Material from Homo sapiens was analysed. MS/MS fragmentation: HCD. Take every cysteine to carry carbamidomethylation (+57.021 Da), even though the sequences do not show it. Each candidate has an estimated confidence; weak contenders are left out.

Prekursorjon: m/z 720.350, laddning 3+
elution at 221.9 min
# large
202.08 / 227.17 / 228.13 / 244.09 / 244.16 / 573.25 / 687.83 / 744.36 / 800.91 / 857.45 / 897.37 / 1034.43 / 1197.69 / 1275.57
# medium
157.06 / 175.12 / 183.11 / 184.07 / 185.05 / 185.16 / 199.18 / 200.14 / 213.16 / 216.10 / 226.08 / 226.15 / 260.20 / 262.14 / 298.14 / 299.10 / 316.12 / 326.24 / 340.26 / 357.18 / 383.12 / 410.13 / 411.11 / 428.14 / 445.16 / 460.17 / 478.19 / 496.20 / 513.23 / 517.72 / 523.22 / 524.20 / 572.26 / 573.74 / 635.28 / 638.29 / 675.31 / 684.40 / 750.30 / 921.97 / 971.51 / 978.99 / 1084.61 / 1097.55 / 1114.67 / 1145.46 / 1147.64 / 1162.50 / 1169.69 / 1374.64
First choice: SNNEIILVLQHFDNCVDK isolated at M+1 (strong)
Cleavages seen: 12 of 17 | Source protein: Spermatogenesis-associated serine-rich protein 2 (SPATS2, Q86XZ4) | Position in protein: 47-64 | Organism: Homo sapiens | Order taken from the database: S1-N2, L9-Q10, N14-V16, D17-K18
Assigned peaks: b2-H2O = 184.07, b2-NH3 = 185.05, int(LV-CO) = 185.16, int(II-CO) = 199.18, b2 = 202.08, int(LV) = 213.16, int(NE-CO) = 216.10, int(NE-H2O) = 226.08, int(II) = 227.17, int(NE) = 244.09, y2 = 262.14, b3-NH3 = 299.10, b3 = 316.12, int(ILV) = 326.24, int(IIL) = 340.26, int(NEI) = 357.18, b4-NH3 = 428.14, b4 = 445.16, y8++ = 517.72, y5 = 635.28, y10++ = 638.29, y11++ = 687.83, y12++ = 744.36, y6 = 750.30, y13++ = 800.91, y14++ = 857.45, y7 = 897.37, y15++ = 921.97, y16++ = 978.99, y8 = 1034.43, y9-NH3 = 1145.46, y10 = 1275.57, y11 = 1374.64